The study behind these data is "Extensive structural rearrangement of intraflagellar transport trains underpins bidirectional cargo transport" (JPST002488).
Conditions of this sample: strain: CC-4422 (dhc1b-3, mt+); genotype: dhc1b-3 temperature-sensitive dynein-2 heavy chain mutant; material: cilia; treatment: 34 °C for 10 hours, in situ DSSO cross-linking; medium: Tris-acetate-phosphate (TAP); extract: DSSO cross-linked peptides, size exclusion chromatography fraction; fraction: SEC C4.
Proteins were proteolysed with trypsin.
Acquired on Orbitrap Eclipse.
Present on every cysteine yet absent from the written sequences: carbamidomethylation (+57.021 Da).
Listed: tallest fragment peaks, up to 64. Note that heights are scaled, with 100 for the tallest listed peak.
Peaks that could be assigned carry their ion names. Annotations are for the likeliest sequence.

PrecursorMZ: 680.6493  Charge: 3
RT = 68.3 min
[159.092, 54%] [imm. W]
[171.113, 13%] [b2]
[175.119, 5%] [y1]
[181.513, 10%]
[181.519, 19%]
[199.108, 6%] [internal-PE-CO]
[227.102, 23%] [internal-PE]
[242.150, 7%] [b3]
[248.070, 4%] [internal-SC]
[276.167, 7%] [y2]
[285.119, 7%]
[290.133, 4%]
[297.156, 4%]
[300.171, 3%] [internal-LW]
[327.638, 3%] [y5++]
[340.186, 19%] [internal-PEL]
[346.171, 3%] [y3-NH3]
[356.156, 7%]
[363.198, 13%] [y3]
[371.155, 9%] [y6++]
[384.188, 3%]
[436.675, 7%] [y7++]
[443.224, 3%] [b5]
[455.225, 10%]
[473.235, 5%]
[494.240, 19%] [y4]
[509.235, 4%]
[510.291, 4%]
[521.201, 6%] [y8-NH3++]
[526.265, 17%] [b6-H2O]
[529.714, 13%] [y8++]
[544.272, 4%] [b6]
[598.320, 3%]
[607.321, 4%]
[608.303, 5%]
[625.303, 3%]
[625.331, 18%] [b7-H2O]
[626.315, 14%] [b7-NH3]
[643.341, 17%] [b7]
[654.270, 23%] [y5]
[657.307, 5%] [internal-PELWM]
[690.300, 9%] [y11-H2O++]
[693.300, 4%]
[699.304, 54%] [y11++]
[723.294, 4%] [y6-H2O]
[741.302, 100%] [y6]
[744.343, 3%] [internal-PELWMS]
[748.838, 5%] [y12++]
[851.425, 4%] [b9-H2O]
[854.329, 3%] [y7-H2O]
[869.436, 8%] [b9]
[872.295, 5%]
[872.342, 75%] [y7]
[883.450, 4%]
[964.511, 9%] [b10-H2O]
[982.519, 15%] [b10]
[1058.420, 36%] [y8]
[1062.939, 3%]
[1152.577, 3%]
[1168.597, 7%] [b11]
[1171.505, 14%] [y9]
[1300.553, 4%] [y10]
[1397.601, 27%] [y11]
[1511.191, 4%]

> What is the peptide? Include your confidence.
GIASNTVPELWMSCMSTR [0.99]

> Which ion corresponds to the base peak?
What appears at m/z 741.302 is y6, namely the last 6 residues (SCMSTR), charge 1+.

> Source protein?
Dynein alpha chain, flagellar outer arm (ODA11, Q39610), residues 4297 to 4314 (shared; other genes: 1).